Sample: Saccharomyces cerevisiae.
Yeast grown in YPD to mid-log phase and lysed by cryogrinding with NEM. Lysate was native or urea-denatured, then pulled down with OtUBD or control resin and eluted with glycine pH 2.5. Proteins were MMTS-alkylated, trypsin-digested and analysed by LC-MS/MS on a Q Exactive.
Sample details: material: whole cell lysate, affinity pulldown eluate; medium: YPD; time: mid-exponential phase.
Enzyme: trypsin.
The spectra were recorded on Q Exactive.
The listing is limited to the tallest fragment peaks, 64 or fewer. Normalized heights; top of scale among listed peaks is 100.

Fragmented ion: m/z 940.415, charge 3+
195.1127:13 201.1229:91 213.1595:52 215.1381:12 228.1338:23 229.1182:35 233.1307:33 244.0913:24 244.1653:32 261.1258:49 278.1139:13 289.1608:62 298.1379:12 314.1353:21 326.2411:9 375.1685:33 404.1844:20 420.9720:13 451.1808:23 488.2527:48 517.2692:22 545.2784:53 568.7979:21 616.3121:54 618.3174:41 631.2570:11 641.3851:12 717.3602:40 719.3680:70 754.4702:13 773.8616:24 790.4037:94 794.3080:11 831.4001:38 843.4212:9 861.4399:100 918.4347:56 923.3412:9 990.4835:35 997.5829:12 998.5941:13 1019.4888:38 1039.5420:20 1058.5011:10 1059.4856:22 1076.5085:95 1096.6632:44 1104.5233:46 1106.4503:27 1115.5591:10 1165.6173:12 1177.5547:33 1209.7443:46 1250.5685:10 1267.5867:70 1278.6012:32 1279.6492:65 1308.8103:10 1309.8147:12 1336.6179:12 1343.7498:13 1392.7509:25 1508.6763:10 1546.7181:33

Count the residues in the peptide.
Peptide length = 24 residues.

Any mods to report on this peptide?
No, none.

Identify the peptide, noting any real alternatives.
DISEGEYEEWNSIYNEAATTLDNR [firm]

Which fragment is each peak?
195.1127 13 ?
201.1229 91 a(2)
213.1595 52 ?
215.1381 12 ?
228.1338 23 ?
229.1182 35 b(2)
233.1307 33 ?
244.0913 24 ?
244.1653 32 ?
261.1258 49 ?
278.1139 13 ?
289.1608 62 y(2)
298.1379 12 b(3)-H2O
314.1353 21 ?
326.2411 9 ?
375.1685 33 ?
404.1844 20 y(3)
420.9720 13 ?
451.1808 23 ?
488.2527 48 ?
517.2692 22 y(4)
545.2784 53 ?
568.7979 21 ?
616.3121 54 ?
618.3174 41 y(5)
631.2570 11 b(6)
641.3851 12 ?
717.3602 40 ?
719.3680 70 y(6)
754.4702 13 ?
773.8616 24 ?
790.4037 94 y(7)
794.3080 11 b(7)
831.4001 38 ?
843.4212 9 y(8)-H2O
861.4399 100 y(8)
918.4347 56 ?
923.3412 9 ?
990.4835 35 y(9)
997.5829 12 ?
998.5941 13 ?
1019.4888 38 ?
1039.5420 20 ?
1058.5011 10 ?
1059.4856 22 ?
1076.5085 95 ?
1096.6632 44 ?
1104.5233 46 y(10)
1106.4503 27 ?
1115.5591 10 ?
1165.6173 12 ?
1177.5547 33 ?
1209.7443 46 ?
1250.5685 10 y(11)-NH3
1267.5867 70 y(11)
1278.6012 32 ?
1279.6492 65 ?
1308.8103 10 ?
1309.8147 12 ?
1336.6179 12 ?
1343.7498 13 ?
1392.7509 25 ?
1508.6763 10 ?
1546.7181 33 ?
Apparently also in the isolation window: VLLSEVIDKVIVTETTGTSNTAGGNAAR, charge 3, m/z 939.50; its peaks: b(2) 213.1595, b(3) 326.2411, y(5) 488.2527, y(6) 545.2784, y(7) 616.3121, b(6) 641.3851, y(8) 717.3602, b(7) 754.4702, y(9) 831.4001, y(10) 918.4347, b(9) 997.5829, y(11) 1019.4888, y(12) 1076.5085, b(10) 1096.6632, y(13) 1177.5547, b(11) 1209.7443, y(14) 1278.6012, b(12) 1308.8103